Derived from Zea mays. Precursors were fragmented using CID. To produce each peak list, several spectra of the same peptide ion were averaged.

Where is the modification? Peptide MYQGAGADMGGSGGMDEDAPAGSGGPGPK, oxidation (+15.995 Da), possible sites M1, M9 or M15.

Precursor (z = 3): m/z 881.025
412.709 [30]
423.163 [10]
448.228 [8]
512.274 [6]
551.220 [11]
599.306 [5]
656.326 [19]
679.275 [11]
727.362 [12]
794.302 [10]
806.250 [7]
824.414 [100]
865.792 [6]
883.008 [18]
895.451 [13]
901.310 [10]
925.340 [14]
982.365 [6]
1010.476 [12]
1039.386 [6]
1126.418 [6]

M15 is the modified position, so the peptide reads MYQGAGADMGGSGGM(+15.99)DEDAPAGSGGPGPK. Agreement with b9 at 925.340, b10 at 982.365 and b12 at 1126.418 is found for M15 but not for M9. The observation of b5 at 551.220, b7 at 679.275 and b9 at 925.340 is consistent with M15 and inconsistent with M1.

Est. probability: 0.98
Peak assignments:
- 412.709: y10++
- 423.163: b3
- 448.228: y11++
- 512.274: y6
- 551.220: b5
- 599.306: y7
- 656.326: y8
- 679.275: b7
- 727.362: y9
- 794.302: b8
- 824.414: y10
- 895.451: y11
- 925.340: b9
- 982.365: b10
- 1010.476: y12
- 1039.386: b11
- 1126.418: b12